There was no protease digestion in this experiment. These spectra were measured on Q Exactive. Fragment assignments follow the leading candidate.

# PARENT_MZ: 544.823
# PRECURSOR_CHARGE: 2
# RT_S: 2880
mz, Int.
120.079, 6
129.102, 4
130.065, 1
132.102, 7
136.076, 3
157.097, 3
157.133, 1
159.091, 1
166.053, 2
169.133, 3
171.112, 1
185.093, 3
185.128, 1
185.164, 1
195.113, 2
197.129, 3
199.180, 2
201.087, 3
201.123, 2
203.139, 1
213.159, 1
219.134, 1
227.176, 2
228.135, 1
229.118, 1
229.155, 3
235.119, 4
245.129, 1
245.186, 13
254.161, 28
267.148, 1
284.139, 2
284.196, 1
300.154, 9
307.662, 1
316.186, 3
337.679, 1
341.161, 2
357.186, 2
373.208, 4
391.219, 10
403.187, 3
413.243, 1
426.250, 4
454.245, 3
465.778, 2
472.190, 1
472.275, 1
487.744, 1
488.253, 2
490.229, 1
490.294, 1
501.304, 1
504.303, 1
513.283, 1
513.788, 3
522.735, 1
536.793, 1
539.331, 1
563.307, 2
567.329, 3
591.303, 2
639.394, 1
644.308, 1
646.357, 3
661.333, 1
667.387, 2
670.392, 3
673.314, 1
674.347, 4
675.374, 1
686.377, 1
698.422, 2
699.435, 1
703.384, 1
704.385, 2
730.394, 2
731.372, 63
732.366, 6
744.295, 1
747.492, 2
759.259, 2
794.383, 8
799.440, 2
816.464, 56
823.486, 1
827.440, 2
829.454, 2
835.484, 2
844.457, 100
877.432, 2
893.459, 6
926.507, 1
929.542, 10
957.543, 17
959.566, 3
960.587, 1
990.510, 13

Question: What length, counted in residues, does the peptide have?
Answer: A total of 9 residues.

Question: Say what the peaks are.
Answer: 132.10 is y1 +I | 245.19 is y2 +L | 698.42 is y6 | 835.48 is y7 +H | 254.16 is b2 +RP | 391.22 is b3 +H | 674.35 is b5 +PW | 337.68 is b5++ | 731.37 is b6 +G | 844.46 is b7 +L | 957.54 is b8 +L | 227.18 is y2-H2O | 373.21 is b3-H2O | 357.19 is b6-H2O++ | 646.36 is a5 | 816.46 is a7 | 929.54 is a8 | 171.11 is internal-GL | 235.12 is internal-PH | 284.14 is internal-PW | 284.20 is internal-GLL | 341.16 is internal-PWG | 454.25 is internal-PWGL | 567.33 is internal-PWGLL | 159.09 is imm W

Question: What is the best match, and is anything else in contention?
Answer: {"RPHPWGLLI": "very strong"}

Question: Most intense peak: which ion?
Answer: Identity of m/z 844.457: b7 - the first 7 residues (RPHPWGL), charge 1+.

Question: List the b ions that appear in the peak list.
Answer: b2, b3, b5, b6, b7 and b8.